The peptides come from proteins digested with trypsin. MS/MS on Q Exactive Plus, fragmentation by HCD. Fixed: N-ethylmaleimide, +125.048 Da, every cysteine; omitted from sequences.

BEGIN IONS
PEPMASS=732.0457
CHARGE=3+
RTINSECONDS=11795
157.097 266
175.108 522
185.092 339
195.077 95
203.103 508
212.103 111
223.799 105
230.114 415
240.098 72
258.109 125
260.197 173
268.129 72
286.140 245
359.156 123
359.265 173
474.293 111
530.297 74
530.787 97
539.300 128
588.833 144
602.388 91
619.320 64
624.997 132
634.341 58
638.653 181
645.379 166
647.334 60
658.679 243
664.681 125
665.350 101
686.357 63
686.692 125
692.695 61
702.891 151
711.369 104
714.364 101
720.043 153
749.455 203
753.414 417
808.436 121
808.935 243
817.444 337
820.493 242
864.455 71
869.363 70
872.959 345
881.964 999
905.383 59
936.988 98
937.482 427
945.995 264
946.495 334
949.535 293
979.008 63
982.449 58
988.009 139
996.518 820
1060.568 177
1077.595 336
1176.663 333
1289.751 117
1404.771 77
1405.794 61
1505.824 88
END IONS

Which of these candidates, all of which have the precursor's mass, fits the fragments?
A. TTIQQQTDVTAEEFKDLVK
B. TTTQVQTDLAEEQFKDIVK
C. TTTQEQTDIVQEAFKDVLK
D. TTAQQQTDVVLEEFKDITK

C = TTTQEQTDIVQEAFKDVLK. Series b and y, matched ions: 6 for A, 8 for B, 23 for C and 2 for D.

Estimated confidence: 99%
Fragment annotation: 260.197 y2; 359.265 y3; 474.293 y4; 602.388 y5; 749.455 y6; 820.493 y7; 949.535 y8; 1077.595 y9; 539.300 y9++; 1176.663 y10; 588.833 y10++; 1289.751 y11; 645.379 y11++; 1404.771 y12; 702.891 y12++; 1505.824 y13; 753.414 y13++; 817.444 y14++; 881.964 y15++; 945.995 y16++; 996.518 y17++; 664.681 y17+++; 203.103 b2; 905.383 b8; 1060.568 y9-NH3; 530.297 y9-H2O++; 530.787 y9-NH3++; 808.436 y14-H2O++; 808.935 y14-NH3++; 872.959 y15-H2O++; 936.988 y16-H2O++; 937.482 y16-NH3++; 988.009 y17-NH3++; 185.092 b2-H2O; 286.140 b3-H2O; 175.108 a2; 212.103 internal-TQ-H2O; 230.114 internal-TQ; 240.098 internal-QE-H2O; 258.109 internal-QE; 359.156 internal-TQE; 946.495 y16++ isotope